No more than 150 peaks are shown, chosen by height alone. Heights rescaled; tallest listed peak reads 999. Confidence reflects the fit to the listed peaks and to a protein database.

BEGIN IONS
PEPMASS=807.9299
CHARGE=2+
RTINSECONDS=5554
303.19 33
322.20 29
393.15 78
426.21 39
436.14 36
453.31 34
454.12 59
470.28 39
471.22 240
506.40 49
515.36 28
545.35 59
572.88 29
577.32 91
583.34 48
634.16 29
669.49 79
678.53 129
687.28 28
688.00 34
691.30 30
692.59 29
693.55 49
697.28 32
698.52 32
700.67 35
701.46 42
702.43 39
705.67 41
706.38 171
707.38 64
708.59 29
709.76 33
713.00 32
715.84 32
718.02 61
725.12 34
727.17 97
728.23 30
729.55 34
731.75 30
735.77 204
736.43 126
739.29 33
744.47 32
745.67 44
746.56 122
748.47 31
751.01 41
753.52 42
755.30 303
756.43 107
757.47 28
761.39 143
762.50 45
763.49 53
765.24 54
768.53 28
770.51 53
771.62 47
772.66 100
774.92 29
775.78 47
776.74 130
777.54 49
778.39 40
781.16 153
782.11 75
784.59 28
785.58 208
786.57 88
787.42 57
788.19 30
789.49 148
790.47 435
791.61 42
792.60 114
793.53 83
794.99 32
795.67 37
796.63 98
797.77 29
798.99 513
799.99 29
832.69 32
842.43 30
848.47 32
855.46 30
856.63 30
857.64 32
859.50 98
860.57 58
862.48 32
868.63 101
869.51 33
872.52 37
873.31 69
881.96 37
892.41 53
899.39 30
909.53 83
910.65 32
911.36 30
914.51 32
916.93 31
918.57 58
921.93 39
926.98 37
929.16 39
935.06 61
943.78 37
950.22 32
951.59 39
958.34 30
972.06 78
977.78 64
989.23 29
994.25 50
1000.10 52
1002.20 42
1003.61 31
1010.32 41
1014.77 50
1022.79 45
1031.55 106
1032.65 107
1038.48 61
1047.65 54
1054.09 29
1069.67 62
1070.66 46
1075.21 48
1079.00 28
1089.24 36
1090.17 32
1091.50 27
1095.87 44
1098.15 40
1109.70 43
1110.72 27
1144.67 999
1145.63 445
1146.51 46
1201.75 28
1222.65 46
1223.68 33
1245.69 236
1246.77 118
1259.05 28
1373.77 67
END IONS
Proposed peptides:
1. [Carbamidomethyl]-SPQTPELVEALAFR, 75%
Observed mass: 1613.845 Da
Fragment assignments: 322.20 y2; 393.15 y3; 506.40 y4; 577.32 y5; 706.38 y6; 918.57 y8; 1047.65 y9; 1144.67 y10; 1245.69 y11; 1373.77 y12; 735.77 y13++; 471.22 b4; 697.28 b6; 909.53 b8; 1038.48 b9; 1222.65 b11; 678.53 y12-H2O++; 454.12 b4-NH3; 892.41 b8-NH3; 1091.50 b10-H2O; 798.99 precursor-H2O++; 707.38 y6 13C; 910.65 b8 13C; 1145.63 y10 13C; 1223.68 b11 13C; 1246.77 y11 13C

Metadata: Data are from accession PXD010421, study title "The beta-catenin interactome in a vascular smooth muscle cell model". Source species: Rattus norvegicus. Sample conditions: strain: A10 (ATCC CRL-1476); material: aortic vascular smooth muscle cells; medium: high glucose DMEM with 10% fetal bovine serum; treatment: anti-beta-catenin antibody pull-down; extract: immunoprecipitate eluate. Protease for the digest: trypsin. The instrument was LTQ Orbitrap Elite, and the fragmentation method was CID. Fragments were measured at unit resolution, so match them within 0.5 m/z.